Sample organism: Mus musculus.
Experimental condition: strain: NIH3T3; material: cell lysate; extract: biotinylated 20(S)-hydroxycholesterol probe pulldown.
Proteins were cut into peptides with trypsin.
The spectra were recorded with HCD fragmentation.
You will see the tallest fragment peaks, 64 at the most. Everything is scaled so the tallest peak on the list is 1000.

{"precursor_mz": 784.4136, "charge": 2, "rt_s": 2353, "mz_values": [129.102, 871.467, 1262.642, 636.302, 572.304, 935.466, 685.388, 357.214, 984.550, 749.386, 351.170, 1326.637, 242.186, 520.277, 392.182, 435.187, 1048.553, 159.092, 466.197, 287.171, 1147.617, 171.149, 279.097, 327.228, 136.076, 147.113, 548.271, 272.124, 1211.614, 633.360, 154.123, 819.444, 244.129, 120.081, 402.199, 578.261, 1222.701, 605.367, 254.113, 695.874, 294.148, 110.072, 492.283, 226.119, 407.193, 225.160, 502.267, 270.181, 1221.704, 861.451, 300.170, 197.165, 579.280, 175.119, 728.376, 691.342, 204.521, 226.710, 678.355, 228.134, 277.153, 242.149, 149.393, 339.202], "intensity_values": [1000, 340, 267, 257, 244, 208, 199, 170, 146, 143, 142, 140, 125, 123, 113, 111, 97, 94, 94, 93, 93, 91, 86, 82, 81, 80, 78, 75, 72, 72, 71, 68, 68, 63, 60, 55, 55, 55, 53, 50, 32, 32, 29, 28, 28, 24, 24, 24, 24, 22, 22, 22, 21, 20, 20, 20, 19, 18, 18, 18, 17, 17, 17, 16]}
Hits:
- IKDYLWLGLDGM(ox)K	0.99
Modifications: oxidation on M12
Molecular formula: C73H114N16O20S
Mass error: +0.7 ppm
Bond coverage: 11 of 12
From protein: Lanosterol synthase (Lss, Q8BLN5)
Residues: 366-378
Precursor neutral mass: 1566.813 Da
Order not shown by the fragments: I1-K2
Fragment ions:
* 147.113 = y(1)
* 294.148 = y(2)
* 351.170 = y(3)
* 466.197 = y(4)
* 579.280 = y(5)
* 636.302 = y(6)
* 749.386 = y(7)
* 935.466 = y(8)
* 1048.553 = y(9)
* 1211.614 = y(10)
* 1326.637 = y(11)
* 242.186 = b(2)
* 357.214 = b(3)
* 520.277 = b(4)
* 633.360 = b(5)
* 819.444 = b(6)
* 129.102 = y(1)-H2O
* 287.171 = y(3)-CH4SO
* 402.199 = y(4)-CH4SO
* 572.304 = y(6)-CH4SO
* 685.388 = y(7)-CH4SO
* 871.467 = y(8)-CH4SO
* 984.550 = y(9)-CH4SO
* 1147.617 = y(10)-CH4SO
* 1262.642 = y(11)-CH4SO
* 225.160 = b(2)-NH3
* 339.202 = b(3)-H2O
* 502.267 = b(4)-H2O
* 492.283 = a(4)
* 605.367 = a(5)
* 392.182 = DYL internal
* 407.193 = KDY internal
* 578.261 = DYLW internal
* 136.076 = immonium Y
* 159.092 = immonium W